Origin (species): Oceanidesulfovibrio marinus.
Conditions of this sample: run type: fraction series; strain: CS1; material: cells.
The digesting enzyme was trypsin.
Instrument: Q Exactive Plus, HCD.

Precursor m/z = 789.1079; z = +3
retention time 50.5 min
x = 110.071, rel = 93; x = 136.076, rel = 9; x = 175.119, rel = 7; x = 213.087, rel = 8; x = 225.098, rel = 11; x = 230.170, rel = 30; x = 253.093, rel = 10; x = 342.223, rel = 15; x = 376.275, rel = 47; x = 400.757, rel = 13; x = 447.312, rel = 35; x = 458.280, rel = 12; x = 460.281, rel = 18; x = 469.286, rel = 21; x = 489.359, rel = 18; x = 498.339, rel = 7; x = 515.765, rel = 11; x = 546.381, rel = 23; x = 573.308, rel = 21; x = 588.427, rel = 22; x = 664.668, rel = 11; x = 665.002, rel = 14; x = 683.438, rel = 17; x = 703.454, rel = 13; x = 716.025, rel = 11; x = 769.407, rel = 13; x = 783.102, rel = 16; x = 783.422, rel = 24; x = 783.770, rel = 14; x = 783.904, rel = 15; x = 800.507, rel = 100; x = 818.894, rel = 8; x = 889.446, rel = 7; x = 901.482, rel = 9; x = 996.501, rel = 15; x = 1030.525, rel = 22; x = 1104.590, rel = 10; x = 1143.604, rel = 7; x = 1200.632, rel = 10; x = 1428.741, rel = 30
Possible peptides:
1. (tmt)-LDDLTNELGLDHPDVIK(tmt) [99%]
PTMs: a TMT 6/10/11-plex tag on the N-terminus and a TMT 6/10/11-plex tag on K17
Molecular formula: C99[13C]8H175N23[15N]2O34
Protein: Malto-oligosyltrehalose synthase (treY, A0ABX6NFD4)
Protein's organism: Oceanidesulfovibrio marinus
Neutral mass: 2364.302 Da
Residues the ladder does not order: L1-D2, L4-N6, L10-D11
Labelled peaks: 376.275 = y1+; 489.359 = y2+; 588.427 = y3+; 703.454 = y4+; 800.507 = y5+; 400.757 = y5++; 469.286 = y6++; 458.280 = b2+; 573.308 = b3+; 901.482 = b6+; 1030.525 = b7+; 1143.604 = b8+; 1200.632 = b9+; 1428.741 = b11+; 889.446 = b14++; 460.281 = y6-H2O++; 783.102 = p-H2O+++; 783.422 = p-NH3+++; 213.087 = PD internal; 225.098 = DH-CO internal; 253.093 = DH internal; 110.071 = immonium H; 230.170 = intact tag